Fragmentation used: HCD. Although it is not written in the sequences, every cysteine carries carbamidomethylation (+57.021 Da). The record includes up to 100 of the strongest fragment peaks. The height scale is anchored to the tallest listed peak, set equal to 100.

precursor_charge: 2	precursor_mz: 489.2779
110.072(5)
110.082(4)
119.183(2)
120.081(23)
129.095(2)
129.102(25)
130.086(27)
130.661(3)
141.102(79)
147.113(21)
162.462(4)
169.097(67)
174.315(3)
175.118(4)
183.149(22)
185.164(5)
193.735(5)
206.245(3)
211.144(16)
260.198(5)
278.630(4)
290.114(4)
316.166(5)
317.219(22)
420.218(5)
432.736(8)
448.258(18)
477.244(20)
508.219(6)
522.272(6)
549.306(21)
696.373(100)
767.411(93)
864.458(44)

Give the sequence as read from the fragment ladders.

With m/z 489.2779 and charge 2+, the precursor has a neutral mass of 976.541 Da.

y series, read from the C-terminus, starting from water plus a proton (19.018):
y1 147.113: +128.095 = K
y2 260.198: +113.085 = L/I
y3 317.219: +57.021 = G
y4 448.258: +131.039 = M
y5 549.306: +101.048 = T
y6 696.373: +147.067 = F
y7 767.411: +71.038 = A
y8 864.458: +97.047 = P
Spacing between the final y ion and MH+: 113.09 = L/I

For the matched peptide, IPAFTMGIK, the calculated mass is 976.542 Da. The steps do not tell L from I, so the letters chosen there are not shown by the ladders.

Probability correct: 0.99
What each peak is: y1 = 147.113 | y2 = 260.198 | y3 = 317.219 | y4 = 448.258 | y5 = 549.306 | y6 = 696.373 | y7 = 767.411 | y8 = 864.458 | y8++ = 432.736 | b2 = 211.144 | y1-H2O = 129.102 | y1-NH3 = 130.086 | a2 = 183.149 | int PA-CO = 141.102 | int PA = 169.097 | int PAF = 316.166 | F immonium = 120.081